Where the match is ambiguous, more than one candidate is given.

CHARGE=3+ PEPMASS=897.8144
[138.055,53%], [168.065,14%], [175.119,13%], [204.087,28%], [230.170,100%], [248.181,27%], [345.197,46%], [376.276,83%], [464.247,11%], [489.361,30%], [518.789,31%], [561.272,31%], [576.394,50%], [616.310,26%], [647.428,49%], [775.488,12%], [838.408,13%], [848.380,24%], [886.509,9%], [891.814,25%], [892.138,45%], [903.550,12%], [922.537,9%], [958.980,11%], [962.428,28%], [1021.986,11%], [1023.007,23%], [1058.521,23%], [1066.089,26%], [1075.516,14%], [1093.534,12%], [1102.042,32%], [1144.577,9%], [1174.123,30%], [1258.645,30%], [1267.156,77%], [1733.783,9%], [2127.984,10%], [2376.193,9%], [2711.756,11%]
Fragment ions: 376.28: y1, 489.36: y2, 576.39: y3, 647.43: y4, 775.49: y5, 903.55: y6, 922.54: y15^2, 1066.09: y18^2, 1174.12: y20^2, 345.20: b1, 561.27: b3, 848.38: b6, 962.43: b7, 1075.52: b8, 616.31: b9^2, 838.41: b14^2, 958.98: b16^2, 1023.01: b17^2, 1058.52: b18^2, 1102.04: b19^2, 1093.53: b19-NH3^2, 891.81: parent-H2O^3, 892.14: parent-NH3^3, 230.17: cleaved tag
Top hit: [+229.1629]-DSETGENIRQAASSLQQASLK[+229.1629]
Est. probability: 99%
Lower-ranked matches: none
Mods: a TMT 6/10/11-plex tag on the N-terminus and a TMT 6/10/11-plex tag on K21; Formula: C106[13C]8H193N31[15N]2O41; Matched intensity: 68%; Bonds covered: 13 of 20; Protein: Stress-70 protein, mitochondrial (HSPA9, P38646); Measured neutral mass: 2690.421 Da

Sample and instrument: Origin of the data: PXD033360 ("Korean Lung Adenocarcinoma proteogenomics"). The biological source of the sample is Homo sapiens. Sample details: material: lung tissue; clinical group: never-smoker lung adenocarcinoma without EGFR or ALK alteration; extract: tryptic peptides, high-pH reversed-phase fraction, global proteome; fraction: 17. The proteins had been digested by trypsin. Instrument: Q Exactive; fragmentation: HCD.